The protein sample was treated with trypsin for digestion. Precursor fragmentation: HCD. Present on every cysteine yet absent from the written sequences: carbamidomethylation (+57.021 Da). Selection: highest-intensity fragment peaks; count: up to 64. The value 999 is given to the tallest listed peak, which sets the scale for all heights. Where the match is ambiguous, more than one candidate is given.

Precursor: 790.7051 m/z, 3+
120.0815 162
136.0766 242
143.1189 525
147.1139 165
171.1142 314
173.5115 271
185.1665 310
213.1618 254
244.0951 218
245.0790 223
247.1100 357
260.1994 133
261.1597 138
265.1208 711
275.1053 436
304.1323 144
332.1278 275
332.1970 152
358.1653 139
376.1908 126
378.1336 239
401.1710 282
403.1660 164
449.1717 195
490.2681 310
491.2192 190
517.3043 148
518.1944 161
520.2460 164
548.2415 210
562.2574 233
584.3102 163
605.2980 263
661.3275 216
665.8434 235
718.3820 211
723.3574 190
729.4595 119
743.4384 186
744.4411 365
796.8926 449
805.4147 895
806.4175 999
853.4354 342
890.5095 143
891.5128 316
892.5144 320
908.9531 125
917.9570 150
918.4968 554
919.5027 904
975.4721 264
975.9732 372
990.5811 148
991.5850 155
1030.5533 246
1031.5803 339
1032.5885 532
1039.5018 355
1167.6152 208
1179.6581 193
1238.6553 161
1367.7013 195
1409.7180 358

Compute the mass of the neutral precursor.
Using (m/z − 1.00728) × 3, the mass is 2369.093 Da.

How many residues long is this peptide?
Length: 20 residues.

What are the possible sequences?
EYGADELFDYHDADVIEQIK (secure, 99%)

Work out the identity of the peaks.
[(120.08, "imm F"), (136.08, "imm Y"), (147.11, "y1"), (244.10, "internal GAD"), (260.20, "y2"), (265.12, "a2"), (275.11, "b2-H2O"), (332.13, "b3-H2O"), (358.17, "internal DEL"), (376.19, "internal LFD"), (401.17, "internal DADV"), (403.17, "b4-H2O"), (517.30, "y4"), (518.19, "b5-H2O"), (584.31, "y10++"), (665.84, "y11++"), (723.36, "y12++"), (729.46, "y6"), (796.89, "y13++"), (853.44, "y14++"), (908.95, "y15-H2O++"), (917.96, "y15++"), (975.47, "y16++"), (975.97, "y16++ isotope"), (1030.55, "y9"), (1039.50, "y18++"), (1167.62, "y10")]

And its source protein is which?
Uncharacterized protein YNL134C (YNL134C, P53912), residues 218 to 237.